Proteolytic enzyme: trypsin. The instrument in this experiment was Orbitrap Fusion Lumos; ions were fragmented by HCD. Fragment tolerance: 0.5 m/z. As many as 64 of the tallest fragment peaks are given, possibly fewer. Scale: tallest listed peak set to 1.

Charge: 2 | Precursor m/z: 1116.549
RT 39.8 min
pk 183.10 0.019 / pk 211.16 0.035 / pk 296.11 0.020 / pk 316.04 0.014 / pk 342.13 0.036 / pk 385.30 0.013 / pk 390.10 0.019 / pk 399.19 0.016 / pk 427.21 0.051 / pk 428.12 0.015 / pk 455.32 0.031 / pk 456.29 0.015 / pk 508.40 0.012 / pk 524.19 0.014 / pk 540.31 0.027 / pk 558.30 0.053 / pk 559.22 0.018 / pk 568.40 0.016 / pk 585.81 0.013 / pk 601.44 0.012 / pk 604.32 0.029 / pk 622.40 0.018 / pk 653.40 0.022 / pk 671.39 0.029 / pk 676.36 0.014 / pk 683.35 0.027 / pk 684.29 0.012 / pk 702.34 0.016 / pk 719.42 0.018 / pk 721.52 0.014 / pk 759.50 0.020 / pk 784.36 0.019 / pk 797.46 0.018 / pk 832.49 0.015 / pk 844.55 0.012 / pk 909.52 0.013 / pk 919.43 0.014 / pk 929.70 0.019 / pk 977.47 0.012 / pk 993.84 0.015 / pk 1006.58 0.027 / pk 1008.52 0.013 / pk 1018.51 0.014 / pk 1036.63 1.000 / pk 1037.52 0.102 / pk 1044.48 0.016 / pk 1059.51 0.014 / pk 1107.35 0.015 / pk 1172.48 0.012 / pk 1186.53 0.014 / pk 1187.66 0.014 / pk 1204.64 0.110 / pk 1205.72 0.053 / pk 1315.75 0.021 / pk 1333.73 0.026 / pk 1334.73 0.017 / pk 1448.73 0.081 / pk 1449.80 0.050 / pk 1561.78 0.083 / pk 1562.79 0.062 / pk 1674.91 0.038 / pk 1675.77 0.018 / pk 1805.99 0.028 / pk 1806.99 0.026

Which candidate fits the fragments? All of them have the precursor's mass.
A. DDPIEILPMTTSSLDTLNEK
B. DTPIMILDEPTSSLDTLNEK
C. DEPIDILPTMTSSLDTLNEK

Answer: B
Matched b and y fragment ions: 9 for A, 19 for B and 11 for C.

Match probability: 99%
Ion assignments:
| m/z | ion |
|---|---|
| 1204.64 | y11 |
| 1561.78 | y14 |
| 1448.73 | y13 |
| 1562.79 | y14 isotope |
| 1205.72 | y11 isotope |
| 558.30 | b5 |
| 427.21 | b4 |
| 1449.80 | y13 isotope |
| 1674.91 | y15 |
| 604.32 | y5 |
| 671.39 | b6 |
| 1805.99 | y16 |
| 540.31 | b5-18 |
| 1006.58 | y9 |
| 1333.73 | y12 |
| 1806.99 | y16 isotope |
| 653.40 | b6-18 |
| 1315.75 | y12-18 |
| 1675.77 | y15 isotope |
| 559.22 | b5 isotope |
| 719.42 | y6 |
| 1334.73 | y12 isotope |
| 832.49 | y7 |
| 428.12 | b4 isotope |